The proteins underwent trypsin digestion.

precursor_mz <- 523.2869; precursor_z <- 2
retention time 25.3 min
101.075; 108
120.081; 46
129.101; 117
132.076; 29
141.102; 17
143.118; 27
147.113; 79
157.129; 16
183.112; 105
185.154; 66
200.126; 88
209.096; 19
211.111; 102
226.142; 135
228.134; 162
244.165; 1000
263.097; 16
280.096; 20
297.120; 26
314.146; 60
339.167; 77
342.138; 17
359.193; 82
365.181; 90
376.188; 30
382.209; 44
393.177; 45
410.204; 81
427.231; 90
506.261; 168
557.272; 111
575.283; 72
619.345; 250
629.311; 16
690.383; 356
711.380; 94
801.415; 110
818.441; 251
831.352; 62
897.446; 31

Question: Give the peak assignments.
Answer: {"147.113": "y1", "244.165": "y2", "359.193": "y3", "506.261": "y4", "619.345": "y5", "690.383": "y6", "818.441": "y7", "228.134": "b2", "427.231": "b4", "129.101": "y1-H2O", "801.415": "y7-NH3", "211.111": "b2-NH3", "339.167": "b3-NH3", "410.204": "b4-NH3", "314.146": "int. NQA", "376.188": "int. LFD", "120.081": "imm F"}

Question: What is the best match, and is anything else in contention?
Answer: LNQALFDPK
Estimated probability: 0.99

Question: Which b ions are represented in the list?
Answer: b2 and b4.

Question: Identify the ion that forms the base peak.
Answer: Peak at m/z 244.165, assigned y2: the last 2 residues (PK), charge 1+.